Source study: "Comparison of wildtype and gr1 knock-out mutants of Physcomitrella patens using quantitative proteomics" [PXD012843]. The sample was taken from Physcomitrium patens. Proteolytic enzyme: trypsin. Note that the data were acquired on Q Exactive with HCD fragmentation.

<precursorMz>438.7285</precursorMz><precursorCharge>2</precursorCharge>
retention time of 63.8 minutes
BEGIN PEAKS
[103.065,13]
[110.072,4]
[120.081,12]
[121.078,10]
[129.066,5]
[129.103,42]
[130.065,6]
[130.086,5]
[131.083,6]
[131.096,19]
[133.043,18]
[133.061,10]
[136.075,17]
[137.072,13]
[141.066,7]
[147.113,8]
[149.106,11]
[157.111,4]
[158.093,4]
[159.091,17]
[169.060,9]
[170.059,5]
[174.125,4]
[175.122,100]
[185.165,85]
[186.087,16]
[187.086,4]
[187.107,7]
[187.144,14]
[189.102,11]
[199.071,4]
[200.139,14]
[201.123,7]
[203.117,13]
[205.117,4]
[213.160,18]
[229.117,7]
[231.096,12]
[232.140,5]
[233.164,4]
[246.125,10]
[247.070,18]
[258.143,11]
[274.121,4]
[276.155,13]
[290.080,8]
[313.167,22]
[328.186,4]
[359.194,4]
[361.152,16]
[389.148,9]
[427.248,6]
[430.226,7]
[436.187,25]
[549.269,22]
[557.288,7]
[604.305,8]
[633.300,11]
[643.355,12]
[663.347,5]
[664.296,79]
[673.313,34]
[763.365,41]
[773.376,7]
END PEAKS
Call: IVDLC[+57.0215]EK
Match confidence: near certain, 99%
Precursor mass error: +0.2 ppm | Explained intensity: 40% | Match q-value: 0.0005 | Neutral mass: 875.442 Da
Fragment ions:
129.103 y1-H2O+
130.086 y1-NH3+
133.043 imm. C(cam)
147.113 y1+
185.165 a2+
213.160 b2+
258.143 y2-H2O+
276.155 y2+
328.186 b3+
389.148 int. DLC[+57.0215]
436.187 y3+
549.269 y4+
664.296 y5+
763.365 y6+